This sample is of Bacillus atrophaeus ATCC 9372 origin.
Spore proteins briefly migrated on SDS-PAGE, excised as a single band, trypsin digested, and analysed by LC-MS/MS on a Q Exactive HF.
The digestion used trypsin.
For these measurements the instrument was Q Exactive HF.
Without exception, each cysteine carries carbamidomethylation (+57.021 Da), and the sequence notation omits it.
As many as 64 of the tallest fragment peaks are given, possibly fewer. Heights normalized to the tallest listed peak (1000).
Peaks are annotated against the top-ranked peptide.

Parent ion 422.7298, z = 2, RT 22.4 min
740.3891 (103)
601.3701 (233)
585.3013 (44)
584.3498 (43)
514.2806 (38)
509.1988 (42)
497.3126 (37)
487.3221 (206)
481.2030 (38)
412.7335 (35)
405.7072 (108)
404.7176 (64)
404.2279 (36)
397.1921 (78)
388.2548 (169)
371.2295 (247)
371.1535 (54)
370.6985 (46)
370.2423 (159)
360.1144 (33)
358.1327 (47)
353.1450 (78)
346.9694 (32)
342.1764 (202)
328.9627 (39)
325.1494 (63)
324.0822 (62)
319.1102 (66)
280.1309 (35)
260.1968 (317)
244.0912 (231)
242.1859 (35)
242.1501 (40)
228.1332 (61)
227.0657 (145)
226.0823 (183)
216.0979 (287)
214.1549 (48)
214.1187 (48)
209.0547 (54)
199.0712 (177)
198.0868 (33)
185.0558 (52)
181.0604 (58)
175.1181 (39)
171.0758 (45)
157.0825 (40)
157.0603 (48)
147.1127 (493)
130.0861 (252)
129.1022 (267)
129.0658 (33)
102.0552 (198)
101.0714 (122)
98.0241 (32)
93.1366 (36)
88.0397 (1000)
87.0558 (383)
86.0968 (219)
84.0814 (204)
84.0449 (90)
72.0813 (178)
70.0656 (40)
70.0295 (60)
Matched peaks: 147.1127 y1, 260.1968 y2, 388.2548 y3, 487.3221 y4, 601.3701 y5, 244.0912 b2, 358.1327 b3, 129.1022 y1-H2O, 130.0861 y1-NH3, 242.1859 y2-H2O, 370.2423 y3-H2O, 371.2295 y3-NH3, 226.0823 b2-H2O, 227.0657 b2-NH3, 87.0558 a1, 216.0979 a2, 214.1187 int NV, 214.1549 int QI-CO, 228.1332 int VQ, 242.1501 int QI, 342.1764 int NVQ, 72.0813 V immonium, 84.0449 E-H2O immonium, 84.0814 K-NH3 immonium, 86.0968 L/I immonium, 101.0714 Q immonium, 102.0552 E immonium
Top hit: NENVQIK
Probability correct: 99%
Elemental formula: C35H61N11O13 | Calculated monoisotopic mass: 843.4450 Da | Mass error: +0.0 ppm | Backbone bonds with an ion: 5 of 6 | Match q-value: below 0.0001 | Source protein: Spore copper-dependent laccase (Outer coat) (BATR1942_00660, A0ABN3Z8T9) | Protein's organism: Bacillus atrophaeus | Order taken from the database: N1-E2